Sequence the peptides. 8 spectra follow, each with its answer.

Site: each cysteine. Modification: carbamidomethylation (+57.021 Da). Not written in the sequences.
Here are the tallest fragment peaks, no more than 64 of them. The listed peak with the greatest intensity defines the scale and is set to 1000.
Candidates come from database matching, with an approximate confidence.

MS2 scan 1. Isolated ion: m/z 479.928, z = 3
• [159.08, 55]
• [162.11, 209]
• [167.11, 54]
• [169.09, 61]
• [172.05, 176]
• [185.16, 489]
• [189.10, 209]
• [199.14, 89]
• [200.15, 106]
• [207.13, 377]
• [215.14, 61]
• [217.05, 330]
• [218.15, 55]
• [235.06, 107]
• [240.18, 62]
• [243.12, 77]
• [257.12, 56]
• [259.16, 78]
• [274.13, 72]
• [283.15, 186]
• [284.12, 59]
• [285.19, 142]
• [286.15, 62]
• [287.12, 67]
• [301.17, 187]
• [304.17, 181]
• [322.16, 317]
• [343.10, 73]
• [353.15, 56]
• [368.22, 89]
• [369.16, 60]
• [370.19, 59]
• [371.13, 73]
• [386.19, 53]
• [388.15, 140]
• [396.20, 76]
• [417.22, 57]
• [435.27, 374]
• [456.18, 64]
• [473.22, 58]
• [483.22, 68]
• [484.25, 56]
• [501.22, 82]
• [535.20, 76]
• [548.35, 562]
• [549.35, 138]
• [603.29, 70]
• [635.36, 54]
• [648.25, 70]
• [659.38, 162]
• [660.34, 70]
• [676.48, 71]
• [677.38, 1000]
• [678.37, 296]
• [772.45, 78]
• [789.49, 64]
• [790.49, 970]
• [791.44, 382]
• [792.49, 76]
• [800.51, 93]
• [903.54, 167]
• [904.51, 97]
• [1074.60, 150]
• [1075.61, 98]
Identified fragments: y(1) +R(+10) 185.16; y(2) +H 322.16; y(3) +L 435.27; y(4) +L 548.35; y(5) +E 677.38; y(6) +L 790.49; y(7) +I 903.54; y(9) +GN 1074.60; b(2) +FS 235.06; b(5) +EGN 535.20; b(6) +I 648.25; y(1)-H2O 167.11; y(2)-H2O 304.17; y(3)-H2O 417.22; y(5)-H2O 659.38; y(6)-H2O 772.45; b(2)-H2O 217.05; a(2) 207.13; y(4) M+1 549.35; y(5) M+1 678.37; y(6) M+1 791.44; y(7) M+1 904.51; y(9) M+1 1075.61
Call: FSEGNILELLHR(+10)
How sure: near certain, 99%
Mods: a heavy SILAC label on R12; Theoretical neutral mass: 1436.7651 Da; Source protein: Condensin complex subunit 3 (NCAPG, Q9BPX3)

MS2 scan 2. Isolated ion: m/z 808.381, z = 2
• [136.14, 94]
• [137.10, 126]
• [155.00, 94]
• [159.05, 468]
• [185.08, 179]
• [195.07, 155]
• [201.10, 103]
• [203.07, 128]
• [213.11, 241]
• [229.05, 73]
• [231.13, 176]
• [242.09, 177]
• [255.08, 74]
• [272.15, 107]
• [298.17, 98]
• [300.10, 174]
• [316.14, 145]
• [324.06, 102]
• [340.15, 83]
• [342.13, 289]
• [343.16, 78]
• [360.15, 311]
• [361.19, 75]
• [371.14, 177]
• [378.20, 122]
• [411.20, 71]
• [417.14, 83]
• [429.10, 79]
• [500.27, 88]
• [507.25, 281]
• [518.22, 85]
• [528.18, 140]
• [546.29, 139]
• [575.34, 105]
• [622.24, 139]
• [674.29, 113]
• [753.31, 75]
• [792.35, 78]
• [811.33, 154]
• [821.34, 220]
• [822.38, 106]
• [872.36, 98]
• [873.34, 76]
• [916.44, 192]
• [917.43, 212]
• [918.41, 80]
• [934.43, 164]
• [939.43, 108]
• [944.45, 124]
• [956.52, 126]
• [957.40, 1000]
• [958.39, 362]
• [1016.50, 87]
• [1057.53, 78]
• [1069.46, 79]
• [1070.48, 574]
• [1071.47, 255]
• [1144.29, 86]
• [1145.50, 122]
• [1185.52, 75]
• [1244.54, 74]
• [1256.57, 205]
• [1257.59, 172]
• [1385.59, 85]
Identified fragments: y(1) +K(+8) 155.00; y(3) +GR(+10) 378.20; y(4) +E 507.25; y(5) +D 622.24; y(6) +M 753.31; y(8) +FG 957.40; y(9) +L 1070.48; y(10) +W 1256.57; y(11) +E 1385.59; b(2) +ET 231.13; b(3) +E 360.15; b(4) +W 546.29; y(1)-H2O 137.10; y(7)-H2O 792.35; y(8)-H2O 939.43; b(2)-H2O 213.11; b(3)-H2O 342.13; b(4)-H2O 528.18; a(2) 203.07; a(4) 518.22; immonium W 159.05; y(8) M+1 958.39; y(9) M+1 1071.47; y(10) M+1 1257.59
Call: ETEWLFGMDEGR(+10)K(+8)
How sure: near certain, 99%
Mods: a heavy SILAC label on R12 and a heavy SILAC label on K13; Theoretical neutral mass: 1614.7467 Da; Source protein: eEF1A lysine and N-terminal methyltransferase (METTL13, Q8N6R0)

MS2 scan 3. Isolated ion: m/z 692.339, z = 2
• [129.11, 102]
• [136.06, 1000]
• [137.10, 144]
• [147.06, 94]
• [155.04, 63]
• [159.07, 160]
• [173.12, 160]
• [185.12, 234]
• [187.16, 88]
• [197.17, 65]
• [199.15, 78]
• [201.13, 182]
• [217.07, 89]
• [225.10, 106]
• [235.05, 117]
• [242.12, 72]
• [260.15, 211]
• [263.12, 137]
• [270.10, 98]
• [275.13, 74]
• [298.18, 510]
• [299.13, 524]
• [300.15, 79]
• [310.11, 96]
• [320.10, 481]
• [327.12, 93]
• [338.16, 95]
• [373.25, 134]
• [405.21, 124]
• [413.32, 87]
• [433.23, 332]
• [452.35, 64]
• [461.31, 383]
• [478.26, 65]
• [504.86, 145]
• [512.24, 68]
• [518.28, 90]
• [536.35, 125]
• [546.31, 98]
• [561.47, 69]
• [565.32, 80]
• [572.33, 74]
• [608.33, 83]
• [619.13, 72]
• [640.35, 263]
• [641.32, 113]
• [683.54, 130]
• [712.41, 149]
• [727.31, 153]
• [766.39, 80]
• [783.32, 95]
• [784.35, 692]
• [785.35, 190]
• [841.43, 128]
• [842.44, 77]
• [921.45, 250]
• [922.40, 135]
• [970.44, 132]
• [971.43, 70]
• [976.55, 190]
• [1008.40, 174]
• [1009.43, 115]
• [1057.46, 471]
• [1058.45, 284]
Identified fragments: y(1) +R(+10) 185.12; y(5) 640.35; y(6) +S 727.31; y(7) +G 784.35; y(8) +H 921.45; y(8)(2+) 461.31; y(9) +S 1008.40; y(9)(2+) 504.86; y(10)(2+) +L 561.47; b(2) +FD 263.12; b(8) 841.43; y(7)-H2O 766.39; y(8)-H2O(2+) 452.35; a(2) 235.05; a(5) 572.33; parent-H2O(2+) 683.54; y(5) M+1 641.32; y(7) M+1 785.35; b(8) M+1 842.44; y(8) M+1 922.40; y(9) M+1 1009.43
Call: FDLSHGSPQMVR(+10)
How sure: near certain, 99%
Mods: a heavy SILAC label on R12; Theoretical neutral mass: 1382.6640 Da; Source protein: Kinase suppressor of Ras 1 (KSR1, Q8IVT5)

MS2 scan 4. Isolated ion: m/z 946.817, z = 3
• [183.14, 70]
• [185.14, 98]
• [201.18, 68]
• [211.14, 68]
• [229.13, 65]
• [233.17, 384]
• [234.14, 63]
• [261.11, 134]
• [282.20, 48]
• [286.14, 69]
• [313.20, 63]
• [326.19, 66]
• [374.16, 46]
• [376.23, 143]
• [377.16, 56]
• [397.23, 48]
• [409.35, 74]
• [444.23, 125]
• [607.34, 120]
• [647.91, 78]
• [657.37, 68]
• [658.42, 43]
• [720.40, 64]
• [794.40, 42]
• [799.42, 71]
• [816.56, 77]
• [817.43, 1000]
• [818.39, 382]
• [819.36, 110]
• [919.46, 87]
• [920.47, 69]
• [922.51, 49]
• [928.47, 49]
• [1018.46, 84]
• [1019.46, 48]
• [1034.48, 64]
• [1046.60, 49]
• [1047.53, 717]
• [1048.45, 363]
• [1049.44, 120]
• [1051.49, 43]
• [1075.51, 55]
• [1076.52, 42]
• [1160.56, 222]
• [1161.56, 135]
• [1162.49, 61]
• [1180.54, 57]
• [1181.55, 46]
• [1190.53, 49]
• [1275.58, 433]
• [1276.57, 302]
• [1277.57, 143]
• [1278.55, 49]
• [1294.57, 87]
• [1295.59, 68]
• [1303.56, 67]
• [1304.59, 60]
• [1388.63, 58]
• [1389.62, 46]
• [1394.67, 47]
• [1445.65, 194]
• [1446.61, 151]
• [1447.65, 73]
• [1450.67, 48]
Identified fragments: y(1) +R(+10) 185.14; y(2) +Q 313.20; y(3) +M 444.23; y(4) +Y 607.34; y(5) +L 720.40; y(6) +P 817.43; y(6)(2+) 409.35; y(8) +TE 1047.53; y(9) +I 1160.56; y(10) +D 1275.58; y(11) +I 1388.63; y(12) +G 1445.65; b(2) +FI 261.11; b(3) +D 376.23; b(6) +PLA 657.37; b(7)(2+) +K(+8) 397.23; b(8) +E 922.51; b(10) +EE 1180.54; b(11) +N 1294.57; b(11)(2+) 647.91; b(13) +VG 1450.67; y(6)-H2O 799.42; y(7)-H2O 928.47; b(9)-NH3 1034.48; a(2) 233.17; y(6) M+1 818.39; y(8) M+1 1048.45; y(9) M+1 1161.56; b(10) M+1 1181.55; y(10) M+1 1276.57; b(11) M+1 1295.59; y(11) M+1 1389.62; y(12) M+1 1446.61
Call: FIDPLAK(+8)EEENVGIDITEPLYMQR(+10)
How sure: near certain, 99%
Mods: a heavy SILAC label on K7 and a heavy SILAC label on R24; Theoretical neutral mass: 2837.4276 Da; Source protein: DNA replication licensing factor MCM4 (MCM4, P33991)

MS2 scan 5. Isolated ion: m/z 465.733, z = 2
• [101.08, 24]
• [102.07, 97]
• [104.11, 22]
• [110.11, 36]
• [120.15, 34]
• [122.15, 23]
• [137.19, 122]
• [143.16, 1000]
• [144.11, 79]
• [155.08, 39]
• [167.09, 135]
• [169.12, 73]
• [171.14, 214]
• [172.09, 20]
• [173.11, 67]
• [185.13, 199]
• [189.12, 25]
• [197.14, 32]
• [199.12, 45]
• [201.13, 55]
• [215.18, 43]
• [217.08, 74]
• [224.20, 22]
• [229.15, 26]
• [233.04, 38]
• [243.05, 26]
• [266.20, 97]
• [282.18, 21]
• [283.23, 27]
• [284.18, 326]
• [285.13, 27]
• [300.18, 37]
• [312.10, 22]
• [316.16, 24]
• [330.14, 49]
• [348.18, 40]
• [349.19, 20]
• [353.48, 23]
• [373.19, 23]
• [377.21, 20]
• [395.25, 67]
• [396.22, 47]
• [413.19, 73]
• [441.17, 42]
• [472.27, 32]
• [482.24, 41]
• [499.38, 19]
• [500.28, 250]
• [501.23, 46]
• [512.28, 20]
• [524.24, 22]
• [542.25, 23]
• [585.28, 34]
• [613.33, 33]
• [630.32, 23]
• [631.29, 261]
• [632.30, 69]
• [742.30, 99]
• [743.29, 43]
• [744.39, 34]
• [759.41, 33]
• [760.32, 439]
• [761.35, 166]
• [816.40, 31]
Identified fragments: y(1) +R(+10) 185.13; y(2) +V 284.18; y(4) +SE 500.28; y(5) +M 631.29; y(6) +E 760.32; b(2) +GI 171.14; b(3) +E 300.18; y(1)-H2O 167.09; y(2)-H2O 266.20; y(3)-H2O 395.25; y(4)-H2O 482.24; y(5)-H2O 613.33; y(6)-H2O 742.30; b(3)-H2O 282.18; a(2) 143.16; immonium M 104.11; y(4) M+1 501.23; y(5) M+1 632.30; y(6) M+1 761.35
Call: GIEMSEVR(+10)
How sure: near certain, 99%
Mods: a heavy SILAC label on R8; Theoretical neutral mass: 929.4516 Da; Source protein: Dihydrolipoyl dehydrogenase, mitochondrial (DLD, P09622)

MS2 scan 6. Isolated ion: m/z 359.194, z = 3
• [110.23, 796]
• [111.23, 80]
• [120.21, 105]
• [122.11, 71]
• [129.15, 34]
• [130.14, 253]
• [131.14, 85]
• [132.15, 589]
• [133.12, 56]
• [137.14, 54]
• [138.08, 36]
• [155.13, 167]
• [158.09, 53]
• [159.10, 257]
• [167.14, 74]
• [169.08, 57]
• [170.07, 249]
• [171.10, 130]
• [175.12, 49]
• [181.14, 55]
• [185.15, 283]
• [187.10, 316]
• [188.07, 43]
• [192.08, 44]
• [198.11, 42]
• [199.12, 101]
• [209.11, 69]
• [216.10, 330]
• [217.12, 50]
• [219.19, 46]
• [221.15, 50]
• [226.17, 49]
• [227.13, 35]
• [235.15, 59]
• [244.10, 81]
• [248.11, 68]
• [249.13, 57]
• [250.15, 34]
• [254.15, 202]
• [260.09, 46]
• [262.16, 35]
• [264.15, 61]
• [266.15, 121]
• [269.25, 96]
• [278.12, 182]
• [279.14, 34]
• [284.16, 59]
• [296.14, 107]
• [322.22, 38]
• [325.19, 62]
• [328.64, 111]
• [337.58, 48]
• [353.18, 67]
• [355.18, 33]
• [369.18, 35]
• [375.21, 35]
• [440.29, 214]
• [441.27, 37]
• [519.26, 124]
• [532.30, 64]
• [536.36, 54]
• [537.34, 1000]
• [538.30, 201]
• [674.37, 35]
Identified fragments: y(1) +R(+10) 185.15; y(2) +V 284.16; y(4) +GV 440.29; y(5) +P 537.34; y(5)(2+) 269.25; y(6) +H 674.37; b(2) +GW 244.10; y(2)-H2O 266.15; a(2) 216.10; immonium H 110.23; immonium W 159.10; y(4) M+1 441.27; y(5) M+1 538.30
Call: GWSAHPGVVR(+10)
How sure: near certain, 99%
Mods: a heavy SILAC label on R10; Theoretical neutral mass: 1074.5598 Da; Source protein: Aldehyde dehydrogenase family 16 member A1 (ALDH16A1, Q8IZ83)

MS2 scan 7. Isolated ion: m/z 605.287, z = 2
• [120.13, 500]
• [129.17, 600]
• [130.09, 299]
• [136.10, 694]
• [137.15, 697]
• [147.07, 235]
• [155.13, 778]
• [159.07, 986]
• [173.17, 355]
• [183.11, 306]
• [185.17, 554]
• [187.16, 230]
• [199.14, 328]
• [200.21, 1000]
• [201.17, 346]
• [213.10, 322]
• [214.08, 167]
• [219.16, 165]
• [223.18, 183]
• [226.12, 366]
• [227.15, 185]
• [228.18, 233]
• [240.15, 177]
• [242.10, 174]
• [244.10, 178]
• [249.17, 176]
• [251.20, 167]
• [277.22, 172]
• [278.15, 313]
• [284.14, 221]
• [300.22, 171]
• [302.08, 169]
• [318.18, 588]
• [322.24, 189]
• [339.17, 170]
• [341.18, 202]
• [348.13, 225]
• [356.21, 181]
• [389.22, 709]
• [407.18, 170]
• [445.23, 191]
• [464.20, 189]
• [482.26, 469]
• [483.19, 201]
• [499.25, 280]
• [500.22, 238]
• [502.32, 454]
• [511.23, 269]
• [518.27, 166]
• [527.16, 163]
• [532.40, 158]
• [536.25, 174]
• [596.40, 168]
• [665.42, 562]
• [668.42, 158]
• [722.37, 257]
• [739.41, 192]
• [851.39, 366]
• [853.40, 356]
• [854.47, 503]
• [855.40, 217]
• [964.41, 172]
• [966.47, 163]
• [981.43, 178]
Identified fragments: y(1) +K(+8) 155.13; y(2) +Y 318.18; y(3) +A 389.22; y(4) +L 502.32; y(5) +Y 665.42; y(6) +W 851.39; y(7) +D 966.47; b(2) +EN 244.10; y(1)-H2O 137.15; y(2)-H2O 300.22; b(2)-H2O 226.12; b(3)-H2O 341.18; b(4)-H2O 527.16; parent-H2O(2+) 596.40; immonium Y 136.10; immonium W 159.07
Call: ENDWYLAYK(+8)
How sure: near certain, 99%
Mods: a heavy SILAC label on K9; Theoretical neutral mass: 1208.5593 Da; Source protein: DNA mismatch repair protein Msh2 (MSH2, P43246)

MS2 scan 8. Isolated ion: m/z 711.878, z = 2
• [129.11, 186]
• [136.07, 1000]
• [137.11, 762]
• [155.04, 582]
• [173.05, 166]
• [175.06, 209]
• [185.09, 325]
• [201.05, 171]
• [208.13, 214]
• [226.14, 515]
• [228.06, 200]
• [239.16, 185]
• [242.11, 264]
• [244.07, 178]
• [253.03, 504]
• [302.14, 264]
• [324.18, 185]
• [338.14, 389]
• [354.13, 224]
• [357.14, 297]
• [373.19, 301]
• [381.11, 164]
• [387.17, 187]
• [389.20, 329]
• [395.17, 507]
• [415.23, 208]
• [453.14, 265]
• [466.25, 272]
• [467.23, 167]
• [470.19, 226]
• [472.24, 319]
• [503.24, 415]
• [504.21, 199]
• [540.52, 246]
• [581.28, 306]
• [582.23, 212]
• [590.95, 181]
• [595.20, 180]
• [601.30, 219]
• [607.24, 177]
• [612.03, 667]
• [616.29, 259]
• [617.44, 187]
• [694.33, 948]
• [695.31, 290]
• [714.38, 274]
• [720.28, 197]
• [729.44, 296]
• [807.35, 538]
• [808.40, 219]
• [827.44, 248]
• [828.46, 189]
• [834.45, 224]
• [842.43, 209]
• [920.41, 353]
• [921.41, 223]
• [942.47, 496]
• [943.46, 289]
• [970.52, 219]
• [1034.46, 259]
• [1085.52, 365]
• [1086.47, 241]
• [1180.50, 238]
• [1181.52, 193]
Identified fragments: y(1) +K(+8) 155.04; y(2) +A 226.14; y(3) +Y 389.20; y(4) +N 503.24; y(5) +L 616.29; y(6) +L 729.44; y(7) +L 842.43; y(8) +Q 970.52; y(9) +D 1085.52; y(10)(2+) +H 612.03; b(2) +AE 201.05; b(3) +H 338.14; b(4) +D 453.14; b(5) +Q 581.28; b(6) +L 694.33; b(7) +L 807.35; b(8) +L 920.41; b(9) +N 1034.46; y(2)-H2O 208.13; b(10)-NH3 1180.50; a(2) 173.05; immonium Y 136.07; b(6) M+1 695.31; b(7) M+1 808.40; b(8) M+1 921.41; y(9) M+1 1086.47; b(10)-NH3 M+1 1181.52
Call: AEHDQLLLNYAK(+8)
How sure: near certain, 99%
Mods: a heavy SILAC label on K12; Theoretical neutral mass: 1421.7394 Da; Source protein: Lamin-B1 (LMNB1, P20700)

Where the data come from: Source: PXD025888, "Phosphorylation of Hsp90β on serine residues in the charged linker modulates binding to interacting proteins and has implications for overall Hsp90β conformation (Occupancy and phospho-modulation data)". The sample material stems from Homo sapiens. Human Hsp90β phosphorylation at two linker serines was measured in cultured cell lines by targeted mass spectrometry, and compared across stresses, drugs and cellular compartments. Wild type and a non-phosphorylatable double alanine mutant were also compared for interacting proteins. Spectra were acquired on Orbitrap Fusion. Fragments were measured at unit resolution, so match them within 0.5 m/z.